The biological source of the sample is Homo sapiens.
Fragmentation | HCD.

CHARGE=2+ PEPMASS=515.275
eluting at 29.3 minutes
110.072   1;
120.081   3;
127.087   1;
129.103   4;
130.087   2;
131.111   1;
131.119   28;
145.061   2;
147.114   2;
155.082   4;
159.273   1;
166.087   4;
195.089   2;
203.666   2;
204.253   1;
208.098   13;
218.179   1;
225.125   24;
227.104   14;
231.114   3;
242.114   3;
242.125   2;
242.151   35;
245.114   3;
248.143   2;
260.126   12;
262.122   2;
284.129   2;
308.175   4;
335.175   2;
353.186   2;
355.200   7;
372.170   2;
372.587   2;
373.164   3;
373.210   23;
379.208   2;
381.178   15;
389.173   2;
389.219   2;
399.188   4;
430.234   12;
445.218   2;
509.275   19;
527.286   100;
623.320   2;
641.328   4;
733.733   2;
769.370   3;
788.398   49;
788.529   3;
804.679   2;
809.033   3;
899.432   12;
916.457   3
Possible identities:
* IQFNPGPEK	99%
Monoisotopic mass: 1028.5291 Da | Explained intensity: 73% | Cleavages seen: 7 of 8 | Taxon: Homo sapiens | Neutral mass: 1028.535 Da | Order not fixed by the main ion series: P7-E8
Marked peaks: 120.08 (immonium F) | 127.09 (int PG-CO) | 129.10 (y1-H2O+) | 130.09 (y1-NH3+) | 147.11 (y1+) | 155.08 (int PG) | 225.13 (b2-NH3+) | 227.10 (int PE) | 242.15 (b2+) | 262.12 (int FN) | 355.20 (y3-H2O+) | 373.21 (y3+) | 381.18 (int PGPE) | 389.22 (b3+) | 430.23 (y4+) | 509.28 (y5-H2O+) | 527.29 (y5+) | 623.32 (y6-H2O+) | 641.33 (y6+) | 788.40 (y7+) | 899.43 (y8-NH3+) | 916.46 (y8+)